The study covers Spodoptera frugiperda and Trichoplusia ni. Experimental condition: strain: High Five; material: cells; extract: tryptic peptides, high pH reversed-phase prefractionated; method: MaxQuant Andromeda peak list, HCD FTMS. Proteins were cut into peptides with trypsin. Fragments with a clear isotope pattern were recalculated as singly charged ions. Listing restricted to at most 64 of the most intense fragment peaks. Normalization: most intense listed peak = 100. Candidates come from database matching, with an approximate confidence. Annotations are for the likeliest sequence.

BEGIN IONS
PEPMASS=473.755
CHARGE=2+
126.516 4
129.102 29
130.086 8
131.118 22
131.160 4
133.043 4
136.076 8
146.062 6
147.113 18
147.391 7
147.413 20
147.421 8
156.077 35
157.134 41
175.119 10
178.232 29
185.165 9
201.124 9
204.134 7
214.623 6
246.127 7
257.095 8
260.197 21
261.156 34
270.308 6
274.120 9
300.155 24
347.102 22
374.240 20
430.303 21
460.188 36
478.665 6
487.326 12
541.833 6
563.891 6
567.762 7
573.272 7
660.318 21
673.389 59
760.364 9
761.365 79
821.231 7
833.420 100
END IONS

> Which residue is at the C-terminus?
It is lysine (K).

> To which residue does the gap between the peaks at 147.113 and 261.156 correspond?
For a gap of 114.043, the match is asparagine (N), with residue mass 114.043.

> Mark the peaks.
147.113: y1, 261.156: y2, 374.240: y3, 487.326: y4, 673.389: y6, 833.420: y7, 274.120: b2, 460.188: b4, 573.272: b5, 129.102: y1-18, 130.086: y1-17, 246.127: a2, 300.155: int GEL, 347.102: int C(cam)GE, 133.043: immonium C(cam)

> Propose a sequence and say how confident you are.
#1 IC(cam)GELINK - 99%

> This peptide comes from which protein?
VPS35 endosomal protein-sorting factor-like (LOC118267305, A0A9R0E448, Spodoptera frugiperda), residues 609 to 616; it is shared, with other genes numbering 2.

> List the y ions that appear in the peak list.
y1, y2, y3, y4, y6 and y7.